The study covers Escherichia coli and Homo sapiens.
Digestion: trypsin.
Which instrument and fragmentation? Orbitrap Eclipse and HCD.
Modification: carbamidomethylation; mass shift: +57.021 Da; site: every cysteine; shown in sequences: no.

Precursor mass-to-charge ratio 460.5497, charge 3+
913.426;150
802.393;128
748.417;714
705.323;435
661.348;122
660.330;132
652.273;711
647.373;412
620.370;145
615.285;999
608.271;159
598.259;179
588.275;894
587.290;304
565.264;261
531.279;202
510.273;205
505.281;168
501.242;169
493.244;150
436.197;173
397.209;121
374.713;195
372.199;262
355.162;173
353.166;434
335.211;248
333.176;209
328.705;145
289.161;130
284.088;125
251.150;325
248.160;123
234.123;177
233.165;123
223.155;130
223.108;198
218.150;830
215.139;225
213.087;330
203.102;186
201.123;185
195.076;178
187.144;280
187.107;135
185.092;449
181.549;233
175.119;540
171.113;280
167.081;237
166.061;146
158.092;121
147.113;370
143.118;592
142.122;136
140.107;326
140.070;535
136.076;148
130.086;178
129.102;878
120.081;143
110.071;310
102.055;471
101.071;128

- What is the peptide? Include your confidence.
  NTRNEISEM[Oxidation]NR, probability 99%

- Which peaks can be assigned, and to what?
  - 615.285: b5
- 588.275: y5-CH4SO
- 652.273: y5
- 175.119: y1
- 102.055: E immonium
- 587.290: a5
- 372.199: b3
- 598.259: b5-NH3
- 436.197: y3
- 501.242: y4-CH4SO
- 289.161: y2
- 158.092: y1-NH3

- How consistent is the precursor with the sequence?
  We calculate m/z 460.5493, so the error is +1.0 ppm.